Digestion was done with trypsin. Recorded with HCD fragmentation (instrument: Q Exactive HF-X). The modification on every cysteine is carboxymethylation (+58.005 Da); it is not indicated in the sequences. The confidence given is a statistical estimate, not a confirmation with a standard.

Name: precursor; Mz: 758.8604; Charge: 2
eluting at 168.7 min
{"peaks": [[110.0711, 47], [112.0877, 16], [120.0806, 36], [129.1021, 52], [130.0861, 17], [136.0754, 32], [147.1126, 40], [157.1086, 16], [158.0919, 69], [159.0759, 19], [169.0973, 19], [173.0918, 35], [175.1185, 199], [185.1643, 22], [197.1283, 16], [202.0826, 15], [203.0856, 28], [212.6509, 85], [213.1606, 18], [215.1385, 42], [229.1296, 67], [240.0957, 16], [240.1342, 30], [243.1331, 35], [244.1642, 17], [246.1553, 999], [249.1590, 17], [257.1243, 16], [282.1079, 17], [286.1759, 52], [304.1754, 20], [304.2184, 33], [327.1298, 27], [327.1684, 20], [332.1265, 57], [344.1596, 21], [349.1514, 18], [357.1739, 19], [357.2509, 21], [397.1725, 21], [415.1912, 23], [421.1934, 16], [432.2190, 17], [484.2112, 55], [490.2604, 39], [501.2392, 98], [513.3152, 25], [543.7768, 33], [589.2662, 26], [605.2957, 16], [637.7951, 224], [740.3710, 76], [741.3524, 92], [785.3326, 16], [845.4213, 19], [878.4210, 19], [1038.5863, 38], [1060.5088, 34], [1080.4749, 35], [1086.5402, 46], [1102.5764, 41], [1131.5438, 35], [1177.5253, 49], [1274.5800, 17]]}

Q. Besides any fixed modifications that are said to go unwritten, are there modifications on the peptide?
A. None.

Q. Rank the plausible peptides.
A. IEPPSDSSVDLSDR, very high

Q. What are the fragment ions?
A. y12++ = 637.80; y1 = 175.12; y1-NH3 = 158.09; y11 = 1177.53; a2 = 215.14; y4 = 490.26; y10 = 1080.47; b2 = 243.13; y11++ = 589.27; internal-PPSD = 397.17; y8 = 878.42; y12 = 1274.58; y1-H2O = 157.11; Imm-R-NH3 = 112.09

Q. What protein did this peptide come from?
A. IQ motif and SEC7 domain-containing protein 2 (Iqsec2, Q5DU25, Mus musculus), residues 586 to 599 (other genes whose proteins hold it: 2).

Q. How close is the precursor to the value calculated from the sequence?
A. The calculated value is m/z 758.8599, and the resulting error is +0.6 ppm.